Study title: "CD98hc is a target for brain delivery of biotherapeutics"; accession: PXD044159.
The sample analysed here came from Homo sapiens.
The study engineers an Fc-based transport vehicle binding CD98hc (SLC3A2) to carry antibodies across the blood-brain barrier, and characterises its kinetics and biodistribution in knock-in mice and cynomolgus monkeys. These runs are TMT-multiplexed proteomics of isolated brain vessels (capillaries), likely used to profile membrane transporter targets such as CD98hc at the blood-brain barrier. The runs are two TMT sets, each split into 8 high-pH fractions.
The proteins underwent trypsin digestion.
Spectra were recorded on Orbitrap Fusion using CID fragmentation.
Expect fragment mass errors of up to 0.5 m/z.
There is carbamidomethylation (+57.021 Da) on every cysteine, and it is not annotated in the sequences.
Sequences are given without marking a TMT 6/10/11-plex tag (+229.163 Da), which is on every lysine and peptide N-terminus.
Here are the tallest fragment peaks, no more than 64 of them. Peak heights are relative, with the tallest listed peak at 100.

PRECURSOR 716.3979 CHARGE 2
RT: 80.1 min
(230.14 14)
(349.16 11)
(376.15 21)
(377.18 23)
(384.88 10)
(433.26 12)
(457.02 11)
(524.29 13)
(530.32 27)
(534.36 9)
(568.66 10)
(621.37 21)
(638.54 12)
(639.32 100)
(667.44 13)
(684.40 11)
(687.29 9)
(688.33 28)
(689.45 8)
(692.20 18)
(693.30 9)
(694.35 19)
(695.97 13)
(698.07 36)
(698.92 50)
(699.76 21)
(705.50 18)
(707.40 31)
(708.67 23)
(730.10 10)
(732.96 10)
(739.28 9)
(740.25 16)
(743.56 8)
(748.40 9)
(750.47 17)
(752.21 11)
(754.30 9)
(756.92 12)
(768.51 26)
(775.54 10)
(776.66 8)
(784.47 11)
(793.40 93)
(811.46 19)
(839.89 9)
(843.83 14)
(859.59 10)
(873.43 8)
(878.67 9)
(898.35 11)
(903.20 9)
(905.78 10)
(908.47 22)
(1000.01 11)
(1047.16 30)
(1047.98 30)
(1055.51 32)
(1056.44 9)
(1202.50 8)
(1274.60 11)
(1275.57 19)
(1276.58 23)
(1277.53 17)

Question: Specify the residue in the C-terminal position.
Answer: K (lysine).

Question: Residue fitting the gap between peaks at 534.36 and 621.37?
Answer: It works out to 87.01, which fits serine (S) (residue mass 87.03).

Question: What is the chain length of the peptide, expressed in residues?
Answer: 9 residues long.

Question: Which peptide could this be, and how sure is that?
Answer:
1) FFDTASTGK	0.99

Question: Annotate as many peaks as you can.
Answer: 376.15 y1 | 433.26 y2 | 534.36 y3 | 621.37 y4 | 793.40 y6 | 908.47 y7 | 1055.51 y8 | 377.18 b1 | 524.29 b2 | 639.32 b3 | 740.25 b4 | 811.46 b5 | 898.35 b6 | 349.16 a1 | 707.40 parent-H2O^2

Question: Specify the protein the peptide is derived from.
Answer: Fibrinogen alpha chain (FGA, P02671), residues 519 to 527.